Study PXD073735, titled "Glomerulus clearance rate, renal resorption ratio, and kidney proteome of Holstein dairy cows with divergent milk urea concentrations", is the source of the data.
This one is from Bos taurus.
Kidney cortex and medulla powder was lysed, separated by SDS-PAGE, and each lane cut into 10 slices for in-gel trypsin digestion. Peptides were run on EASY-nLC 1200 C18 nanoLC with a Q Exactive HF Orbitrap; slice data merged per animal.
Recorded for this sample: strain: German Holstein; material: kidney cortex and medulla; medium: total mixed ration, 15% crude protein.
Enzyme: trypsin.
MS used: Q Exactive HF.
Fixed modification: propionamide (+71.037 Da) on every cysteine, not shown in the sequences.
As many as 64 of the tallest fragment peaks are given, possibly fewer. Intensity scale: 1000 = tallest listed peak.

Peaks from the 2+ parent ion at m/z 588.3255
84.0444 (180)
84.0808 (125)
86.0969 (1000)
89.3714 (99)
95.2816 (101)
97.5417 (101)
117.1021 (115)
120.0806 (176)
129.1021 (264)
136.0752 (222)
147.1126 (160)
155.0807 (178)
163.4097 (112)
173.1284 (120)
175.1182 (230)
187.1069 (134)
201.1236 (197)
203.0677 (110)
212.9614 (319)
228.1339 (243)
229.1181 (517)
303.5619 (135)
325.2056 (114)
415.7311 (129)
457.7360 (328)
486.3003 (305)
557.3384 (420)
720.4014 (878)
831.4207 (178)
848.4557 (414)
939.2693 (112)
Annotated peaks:
mz,ion
175.1182,y1+
486.3003,y4+
557.3384,y5+
720.4014,y6+
848.4557,y7+
229.1181,b2+
415.7311,y7-H2O++
201.1236,a2+
228.1339,internal-VQ
84.0444,imm. Q-NH3
86.0969,imm. L/I
136.0752,imm. Y
Call: LDVQYAPTIR
Confidence: near certain, 99%
Chemical formula: C53H86N14O16
Monoisotopic mass: 1174.6346 Da
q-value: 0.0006
Protein match: Nephrin (NPHS1, F1MPI1)
Protein positions: 734-743
Organism: Bos taurus
Residues whose order the peaks leave open: L1-D2, P7-I9